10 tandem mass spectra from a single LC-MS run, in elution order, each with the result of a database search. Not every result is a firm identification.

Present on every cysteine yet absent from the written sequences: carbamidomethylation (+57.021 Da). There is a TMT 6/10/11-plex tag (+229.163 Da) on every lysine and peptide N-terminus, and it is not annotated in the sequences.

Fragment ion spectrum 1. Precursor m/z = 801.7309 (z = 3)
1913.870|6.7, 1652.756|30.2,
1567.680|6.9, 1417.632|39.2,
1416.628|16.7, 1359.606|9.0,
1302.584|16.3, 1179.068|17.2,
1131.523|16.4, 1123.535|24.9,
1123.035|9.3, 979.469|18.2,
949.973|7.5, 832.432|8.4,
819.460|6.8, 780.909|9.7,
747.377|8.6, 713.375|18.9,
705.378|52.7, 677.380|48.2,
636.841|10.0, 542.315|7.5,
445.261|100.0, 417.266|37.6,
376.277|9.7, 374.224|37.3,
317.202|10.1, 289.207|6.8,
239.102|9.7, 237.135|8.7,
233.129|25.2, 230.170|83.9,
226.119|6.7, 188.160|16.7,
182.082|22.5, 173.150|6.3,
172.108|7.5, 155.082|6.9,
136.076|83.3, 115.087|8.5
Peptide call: none found

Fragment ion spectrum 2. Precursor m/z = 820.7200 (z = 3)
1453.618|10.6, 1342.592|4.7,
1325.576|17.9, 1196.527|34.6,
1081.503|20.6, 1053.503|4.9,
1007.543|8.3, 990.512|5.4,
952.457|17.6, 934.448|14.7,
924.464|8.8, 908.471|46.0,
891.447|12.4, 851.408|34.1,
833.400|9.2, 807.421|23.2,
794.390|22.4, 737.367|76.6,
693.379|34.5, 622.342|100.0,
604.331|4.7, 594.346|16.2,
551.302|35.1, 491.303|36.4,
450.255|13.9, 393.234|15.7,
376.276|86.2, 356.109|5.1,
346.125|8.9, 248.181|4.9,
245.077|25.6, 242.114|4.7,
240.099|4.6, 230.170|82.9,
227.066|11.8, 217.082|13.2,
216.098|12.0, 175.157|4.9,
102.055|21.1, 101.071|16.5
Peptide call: YGTAN[+0.9840]GGTEDEQVTNAMDK (0.98)
Modifications: deamidation on N5 | Intensity explained: 97% | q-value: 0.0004
Peak assignments:
mz,ion
101.071,Q immonium
102.055,E immonium
216.098,internal-TN
217.082,internal-ED-CO
227.066,internal-ED-H2O
230.170,whole tag
245.077,internal-ED
346.125,internal-TED
376.276,y1
393.234,b1
450.255,b2
491.303,y2
551.302,b3
594.346,a4
604.331,b4-H2O
622.342,b4
693.379,y4
737.367,b5
794.390,b6
807.421,y5
833.400,b7-H2O
851.408,b7
891.447,y6-NH3
908.471,y6
924.464,a8
934.448,b8-H2O
952.457,b8
990.512,y7-NH3
1007.543,y7
1053.503,a9
1081.503,b9
1196.527,b10
1325.576,b11
1453.618,b12

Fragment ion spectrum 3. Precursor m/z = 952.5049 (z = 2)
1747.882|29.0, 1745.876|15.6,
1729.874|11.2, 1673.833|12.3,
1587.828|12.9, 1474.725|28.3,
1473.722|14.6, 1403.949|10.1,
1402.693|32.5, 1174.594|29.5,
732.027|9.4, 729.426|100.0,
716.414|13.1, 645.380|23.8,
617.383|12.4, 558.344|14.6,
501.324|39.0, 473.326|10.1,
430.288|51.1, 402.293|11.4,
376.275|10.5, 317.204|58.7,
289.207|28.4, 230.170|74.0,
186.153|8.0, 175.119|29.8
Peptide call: SLAGSAGGSAADIGELAAR isolated at M+1 (0.99)
Modifications: only the fixed ones | Intensity explained: 77% | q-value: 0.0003
Peak assignments:
mz,ion
175.119,y1
230.170,whole tag
289.207,a1
317.204,b1
402.293,a2
430.288,b2
473.326,a3
501.324,b3
558.344,b4
617.383,a5
645.380,b5
716.414,b6
729.426,y7
1174.594,b12
1402.693,y16

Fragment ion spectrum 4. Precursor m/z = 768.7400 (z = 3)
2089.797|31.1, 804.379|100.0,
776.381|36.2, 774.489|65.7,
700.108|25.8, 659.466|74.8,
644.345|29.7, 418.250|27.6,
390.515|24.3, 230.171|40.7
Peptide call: TSPECPAQSTIEN[+0.9840]GLLK (0.85)
Modifications: deamidation on N13 | Intensity explained: 82%
Peak assignments:
mz,ion
230.171,whole tag
418.250,b2
644.345,b4
659.466,y4
774.489,y5
776.381,a5
804.379,b5

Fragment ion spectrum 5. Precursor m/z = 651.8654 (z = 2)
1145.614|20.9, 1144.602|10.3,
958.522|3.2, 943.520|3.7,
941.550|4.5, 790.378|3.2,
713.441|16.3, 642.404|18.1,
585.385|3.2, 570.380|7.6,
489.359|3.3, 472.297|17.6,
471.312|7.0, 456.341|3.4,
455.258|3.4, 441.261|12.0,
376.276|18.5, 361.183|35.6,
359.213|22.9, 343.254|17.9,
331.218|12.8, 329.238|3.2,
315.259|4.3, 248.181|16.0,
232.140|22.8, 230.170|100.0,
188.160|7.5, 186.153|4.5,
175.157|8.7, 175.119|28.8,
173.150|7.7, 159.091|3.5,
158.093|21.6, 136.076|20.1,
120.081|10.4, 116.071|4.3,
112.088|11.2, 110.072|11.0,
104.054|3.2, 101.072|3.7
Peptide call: ELLGALDEGR isolated at M+1 (0.99)
Modifications: only the fixed ones | Intensity explained: 59% | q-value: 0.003
Peak assignments:
mz,ion
112.088,R-NH3 immonium
158.093,y1-NH3
175.119,y1
230.170,whole tag
232.140,y2
331.218,a1
359.213,b1
361.183,y3
472.297,b2
585.385,b3
642.404,b4
713.441,b5
941.550,b7
943.520,y9

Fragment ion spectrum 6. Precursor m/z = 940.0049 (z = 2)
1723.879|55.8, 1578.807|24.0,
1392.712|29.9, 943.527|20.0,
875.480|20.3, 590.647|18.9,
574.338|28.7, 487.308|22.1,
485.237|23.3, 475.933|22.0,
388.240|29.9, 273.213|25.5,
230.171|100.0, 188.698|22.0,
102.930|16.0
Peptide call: ASVSYAQSLLGAPETR (0.90)
Modifications: only the fixed ones | Intensity explained: 66% | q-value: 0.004 | Termini: one end was not made by the enzyme
Peak assignments:
mz,ion
230.171,whole tag
273.213,a1
388.240,b2
485.237,y4-NH3
487.308,b3
574.338,b4
943.527,y9
1392.712,y13
1578.807,y15

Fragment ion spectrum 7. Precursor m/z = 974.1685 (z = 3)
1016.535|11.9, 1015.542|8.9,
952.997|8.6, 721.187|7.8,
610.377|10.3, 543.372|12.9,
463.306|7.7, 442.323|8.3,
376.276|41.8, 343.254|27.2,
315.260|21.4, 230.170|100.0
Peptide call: IVTSGDTDKDEGLDFEEFSK isolated at M+1 (0.90)
Modifications: only the fixed ones | Intensity explained: 89% | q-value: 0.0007
Peak assignments:
mz,ion
230.170,whole tag
315.260,a1
343.254,b1
376.276,y1
442.323,b2
463.306,y2
543.372,b3
610.377,y3
952.997,b14 2+

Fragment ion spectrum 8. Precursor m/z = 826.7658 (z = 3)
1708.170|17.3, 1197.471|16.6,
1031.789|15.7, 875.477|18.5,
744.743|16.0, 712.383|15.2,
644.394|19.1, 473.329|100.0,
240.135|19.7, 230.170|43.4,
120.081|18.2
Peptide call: ATIEDSMRLTSEEPQSPK isolated at M+1 (0.60)
Peak assignments:
mz,ion
230.170,whole tag
473.329,y2
644.394,b4

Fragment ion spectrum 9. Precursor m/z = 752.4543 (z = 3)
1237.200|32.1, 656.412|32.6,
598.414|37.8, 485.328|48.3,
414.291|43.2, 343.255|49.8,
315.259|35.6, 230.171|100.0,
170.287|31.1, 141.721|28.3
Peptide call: LAAIVSNIDKDVSVVPR isolated at M+1 (0.90)
Modifications: only the fixed ones | Intensity explained: 79% | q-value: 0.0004
Peak assignments:
mz,ion
230.171,whole tag
315.259,a1
343.255,b1
414.291,b2
485.328,b3
598.414,b4
656.412,y6

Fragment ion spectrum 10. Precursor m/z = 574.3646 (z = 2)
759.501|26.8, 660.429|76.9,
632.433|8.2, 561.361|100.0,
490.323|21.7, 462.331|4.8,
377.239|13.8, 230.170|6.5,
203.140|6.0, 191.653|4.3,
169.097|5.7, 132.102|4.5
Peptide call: FLAVVVSAL (0.99)
Modifications: only the fixed ones | Intensity explained: 96% | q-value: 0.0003 | Termini: one end was not made by the enzyme
Peak assignments:
mz,ion
132.102,y1
203.140,y2
230.170,whole tag
377.239,b1
462.331,a2
490.323,b2
561.361,b3
632.433,a4
660.429,b4
759.501,b5

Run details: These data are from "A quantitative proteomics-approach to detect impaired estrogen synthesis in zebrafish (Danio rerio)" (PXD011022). Organism of origin: Danio rerio. The sample: material: testis; time: 21 days exposure. Proteins were proteolysed with trypsin. For these measurements the instrument was Q Exactive.